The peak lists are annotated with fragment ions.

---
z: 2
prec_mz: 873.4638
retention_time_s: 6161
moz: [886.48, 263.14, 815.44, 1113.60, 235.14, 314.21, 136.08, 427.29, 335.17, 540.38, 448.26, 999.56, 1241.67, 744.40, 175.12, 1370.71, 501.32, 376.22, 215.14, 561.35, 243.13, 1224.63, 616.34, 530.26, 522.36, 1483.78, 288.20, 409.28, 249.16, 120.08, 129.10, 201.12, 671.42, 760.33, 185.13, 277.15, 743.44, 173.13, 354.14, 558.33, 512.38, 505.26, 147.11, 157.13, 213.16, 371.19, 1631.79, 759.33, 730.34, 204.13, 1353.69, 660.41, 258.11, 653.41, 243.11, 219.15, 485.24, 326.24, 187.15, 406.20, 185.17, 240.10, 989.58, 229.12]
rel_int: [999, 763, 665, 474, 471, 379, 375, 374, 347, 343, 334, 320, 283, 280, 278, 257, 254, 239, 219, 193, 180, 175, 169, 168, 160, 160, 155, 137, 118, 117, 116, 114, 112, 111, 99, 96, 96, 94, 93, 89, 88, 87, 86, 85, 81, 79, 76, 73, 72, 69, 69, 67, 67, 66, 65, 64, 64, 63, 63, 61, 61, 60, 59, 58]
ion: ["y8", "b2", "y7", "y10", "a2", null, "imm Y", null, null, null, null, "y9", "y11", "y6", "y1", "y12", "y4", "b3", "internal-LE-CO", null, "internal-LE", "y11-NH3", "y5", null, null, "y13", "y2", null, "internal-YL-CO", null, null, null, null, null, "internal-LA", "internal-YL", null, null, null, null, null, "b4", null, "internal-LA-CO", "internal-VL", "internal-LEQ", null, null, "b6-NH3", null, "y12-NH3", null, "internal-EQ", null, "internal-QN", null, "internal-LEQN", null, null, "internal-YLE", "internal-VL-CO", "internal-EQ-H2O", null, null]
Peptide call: VYLEQNLAAQDNVLR, 0.99
PTMs: none; Chemical formula: C76H124N22O25; Precursor error: +1.3 ppm; Matched intensity: 65%; Backbone bonds with an ion: 12 of 14; Protein: Tyrosine-protein phosphatase non-receptor type 23 (Ptpn23, Q6PB44); Location: 616-630; Species: Mus musculus; Neutral mass: 1744.913 Da; Order not fixed by the main ion series: V1-Y2, N12-V13

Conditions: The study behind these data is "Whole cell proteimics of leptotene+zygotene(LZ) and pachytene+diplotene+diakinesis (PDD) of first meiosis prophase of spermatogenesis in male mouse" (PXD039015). Biological source: Mus musculus. Digest: trypsin. Instrument: Q Exactive Plus, HCD.